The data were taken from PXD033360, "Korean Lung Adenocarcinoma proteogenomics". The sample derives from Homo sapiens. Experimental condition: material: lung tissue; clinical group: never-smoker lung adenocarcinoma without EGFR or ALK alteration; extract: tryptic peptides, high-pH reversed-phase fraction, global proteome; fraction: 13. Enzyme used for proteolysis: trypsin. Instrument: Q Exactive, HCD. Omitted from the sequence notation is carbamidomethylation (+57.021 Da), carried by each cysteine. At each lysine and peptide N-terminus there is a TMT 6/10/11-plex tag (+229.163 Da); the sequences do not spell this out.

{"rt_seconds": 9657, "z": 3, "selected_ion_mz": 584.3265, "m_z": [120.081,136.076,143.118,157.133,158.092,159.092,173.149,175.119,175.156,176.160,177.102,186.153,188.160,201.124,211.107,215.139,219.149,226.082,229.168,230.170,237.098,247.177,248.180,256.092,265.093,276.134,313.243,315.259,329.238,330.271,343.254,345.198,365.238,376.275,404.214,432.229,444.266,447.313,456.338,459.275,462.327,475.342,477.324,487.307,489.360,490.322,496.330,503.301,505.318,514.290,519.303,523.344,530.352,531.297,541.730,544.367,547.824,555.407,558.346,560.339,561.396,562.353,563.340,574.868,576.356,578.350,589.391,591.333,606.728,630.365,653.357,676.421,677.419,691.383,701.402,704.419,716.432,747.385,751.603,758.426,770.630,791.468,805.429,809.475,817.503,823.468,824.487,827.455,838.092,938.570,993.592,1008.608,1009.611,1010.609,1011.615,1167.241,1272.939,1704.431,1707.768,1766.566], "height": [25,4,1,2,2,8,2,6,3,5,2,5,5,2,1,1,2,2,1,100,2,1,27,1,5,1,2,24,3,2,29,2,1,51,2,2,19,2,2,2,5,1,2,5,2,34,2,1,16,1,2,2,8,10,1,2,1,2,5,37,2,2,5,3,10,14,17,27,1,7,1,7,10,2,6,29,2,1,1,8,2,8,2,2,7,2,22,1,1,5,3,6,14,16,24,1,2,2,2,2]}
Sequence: VDFLIENDAEK, 99%
PTMs: only the fixed ones
Monoisotopic mass: 1749.9555 Da
Matched intensity: 40%
Cleavages seen: 10 of 10
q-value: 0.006
Protein: Harmonin (USH1C, Q9Y6N9)
Location: 13-23
Precursor neutral mass: 1749.958 Da
Ion assignments:
ion	m/z
imm. F	120.081
cleaved tag	230.170
b1	329.238
y1	376.275
b2	444.266
y2-H2O	487.307
y2	505.318
y3-H2O	558.346
a3	563.340
y3	576.356
b3	591.333
a4	676.421
y4	691.383
b4	704.419
y5	805.429
b5	817.503